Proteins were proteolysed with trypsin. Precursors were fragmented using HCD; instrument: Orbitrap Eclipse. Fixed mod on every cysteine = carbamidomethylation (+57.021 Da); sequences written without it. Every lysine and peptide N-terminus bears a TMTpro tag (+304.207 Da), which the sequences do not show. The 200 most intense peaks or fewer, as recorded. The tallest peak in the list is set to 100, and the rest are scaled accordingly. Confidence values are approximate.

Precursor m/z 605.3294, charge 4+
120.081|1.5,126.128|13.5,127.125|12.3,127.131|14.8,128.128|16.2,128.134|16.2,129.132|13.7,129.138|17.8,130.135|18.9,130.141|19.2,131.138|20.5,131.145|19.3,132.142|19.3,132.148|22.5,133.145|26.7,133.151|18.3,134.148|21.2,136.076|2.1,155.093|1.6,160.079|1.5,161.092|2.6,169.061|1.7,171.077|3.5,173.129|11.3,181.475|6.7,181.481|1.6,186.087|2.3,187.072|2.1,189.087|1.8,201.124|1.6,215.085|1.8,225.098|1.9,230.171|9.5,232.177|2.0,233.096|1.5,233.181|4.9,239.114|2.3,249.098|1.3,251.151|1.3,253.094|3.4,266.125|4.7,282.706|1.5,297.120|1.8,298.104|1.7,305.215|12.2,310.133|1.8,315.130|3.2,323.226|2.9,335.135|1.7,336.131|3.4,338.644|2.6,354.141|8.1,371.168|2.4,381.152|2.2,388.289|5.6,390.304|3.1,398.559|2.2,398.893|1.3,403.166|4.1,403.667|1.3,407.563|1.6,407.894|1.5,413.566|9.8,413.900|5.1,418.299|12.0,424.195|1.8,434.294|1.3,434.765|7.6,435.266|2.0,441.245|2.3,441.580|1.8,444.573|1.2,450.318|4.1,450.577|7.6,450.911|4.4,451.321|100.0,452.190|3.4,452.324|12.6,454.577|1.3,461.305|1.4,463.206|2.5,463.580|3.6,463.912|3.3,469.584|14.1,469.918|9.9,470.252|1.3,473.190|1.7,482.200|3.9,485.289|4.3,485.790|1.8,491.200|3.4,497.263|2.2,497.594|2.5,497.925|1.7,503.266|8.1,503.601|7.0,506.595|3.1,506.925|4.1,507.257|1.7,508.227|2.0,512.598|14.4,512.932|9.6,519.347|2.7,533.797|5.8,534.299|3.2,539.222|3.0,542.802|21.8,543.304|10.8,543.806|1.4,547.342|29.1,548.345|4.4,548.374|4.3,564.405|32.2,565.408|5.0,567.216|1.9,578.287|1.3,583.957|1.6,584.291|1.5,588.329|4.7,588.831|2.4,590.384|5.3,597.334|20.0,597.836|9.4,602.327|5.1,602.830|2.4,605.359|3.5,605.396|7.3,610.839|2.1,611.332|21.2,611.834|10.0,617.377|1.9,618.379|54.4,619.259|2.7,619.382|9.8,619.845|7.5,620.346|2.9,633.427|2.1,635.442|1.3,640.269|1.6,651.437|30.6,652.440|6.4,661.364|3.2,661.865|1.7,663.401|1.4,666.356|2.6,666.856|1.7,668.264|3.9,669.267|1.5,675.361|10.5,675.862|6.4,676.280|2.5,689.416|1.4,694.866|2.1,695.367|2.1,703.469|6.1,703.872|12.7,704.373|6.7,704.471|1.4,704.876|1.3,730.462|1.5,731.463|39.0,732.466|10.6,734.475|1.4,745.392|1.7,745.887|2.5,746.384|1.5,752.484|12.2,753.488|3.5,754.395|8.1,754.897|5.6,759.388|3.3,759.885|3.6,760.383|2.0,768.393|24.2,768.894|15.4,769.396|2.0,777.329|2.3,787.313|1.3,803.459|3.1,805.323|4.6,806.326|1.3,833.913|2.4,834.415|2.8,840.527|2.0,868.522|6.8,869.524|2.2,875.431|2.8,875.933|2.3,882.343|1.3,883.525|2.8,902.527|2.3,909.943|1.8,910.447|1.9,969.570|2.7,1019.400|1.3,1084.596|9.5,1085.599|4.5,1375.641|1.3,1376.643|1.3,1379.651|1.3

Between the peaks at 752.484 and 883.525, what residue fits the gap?
Between the peaks lies a gap of 131.041, matching methionine (M), for which the residue mass is 131.040.

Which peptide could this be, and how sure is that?
LEAIHTDHQGEMTSLK
Probability: 0.99

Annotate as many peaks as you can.
- 126.128: tag reporter
- 127.125: tag reporter
- 127.131: tag reporter
- 128.128: tag reporter
- 128.134: tag reporter
- 129.132: tag reporter
- 129.138: tag reporter
- 130.135: tag reporter
- 130.141: tag reporter
- 131.138: tag reporter
- 131.145: tag reporter
- 132.142: tag reporter
- 132.148: tag reporter
- 133.145: tag reporter
- 133.151: tag reporter
- 134.148: tag reporter
- 161.092: int(TS-CO)
- 169.061: int(GE-H2O)
- 171.077: int(TS-H2O)
- 173.129: int(SL-CO)
- 186.087: int(QG)
- 187.072: int(GE)
- 189.087: int(TS)
- 201.124: int(SL)
- 215.085: int(MT-H2O)
- 225.098: int(DH-CO)
- 233.096: int(MT)
- 239.114: int(HT)
- 251.151: int(IH)
- 253.094: int(DH)
- 266.125: int(HQ)
- 282.706: y2++
- 297.120: int(QGE-H2O)
- 305.215: tag ion
- 315.130: int(QGE)
- 336.131: int(HTD-H2O)
- 354.141: int(HTD)
- 381.152: int(DHQ)
- 390.304: a1+
- 418.299: b1+
- 434.294: y1-NH3+
- 434.765: b5++
- 435.266: b5++ isotope
- 450.577: b9+++
- 450.911: b9+++ isotope
- 451.321: y1+
- 452.190: int(HQGE)
- 452.324: y1+ isotope
- 469.584: b10+++
- 469.918: b10+++ isotope
- 470.252: b10+++ 2nd isotope
- 482.200: int(TDHQ)
- 485.289: b6++
- 485.790: b6++ isotope
- 491.200: int(HTDH)
- 512.598: b11+++
- 512.932: b11+++ isotope
- 519.347: a2+
- 533.797: b7-H2O++
- 534.299: b7-H2O++ isotope
- 542.802: b7++
- 543.304: b7++ isotope
- 543.806: b7++ 2nd isotope
- 547.342: b2+
- 548.345: b2+ isotope
- 564.405: y2+
- 565.408: y2+ isotope
- 590.384: a3+
- 602.327: b8-H2O++
- 602.830: b8-H2O++ isotope
- 611.332: b8++
- 611.834: b8++ isotope
- 618.379: b3+
- 619.382: b3+ isotope
- 633.427: y3-H2O+
- 651.437: y3+
- 652.440: y3+ isotope
- 666.356: b9-H2O++
- 666.856: b9-H2O++ isotope
- 675.361: b9++
- 675.862: b9++ isotope
- 694.866: b10-H2O++
- 695.367: b10-H2O++ isotope
- 703.469: a4+
- 703.872: b10++
- 704.373: b10++ isotope
- 704.471: a4+ isotope
- 704.876: b10++ 2nd isotope
- 731.463: b4+
- 732.466: b4+ isotope
- 734.475: y4-H2O+
- 752.484: y4+
- 753.488: y4+ isotope
- 759.388: b11-H2O++
- 759.885: b11-NH3++
- 760.383: b11-NH3++ isotope
- 768.393: b11++
- 768.894: b11++ isotope
- 769.396: b11++ 2nd isotope
- 833.913: b12++
- 834.415: b12++ isotope
- 840.527: a5+
- 868.522: b5+
- 869.524: b5+ isotope
- 875.431: b13-H2O++
- 875.933: b13-H2O++ isotope
- 883.525: y5+
- 969.570: b6+
- 1084.596: b7+
- 1085.599: b7+ isotope

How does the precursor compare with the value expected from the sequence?
The computed m/z is 605.3290; the error is therefore +0.6 ppm.

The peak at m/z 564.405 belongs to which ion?
At m/z 564.405 the ion is y2+, which denotes the last 2 residues (LK), charge 1+.

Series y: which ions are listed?
y1, y2, y3, y4 and y5.

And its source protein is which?
CAP-Gly domain-containing linker protein 1 (Clip1, Q922J3, Mus musculus), residues 512 to 527.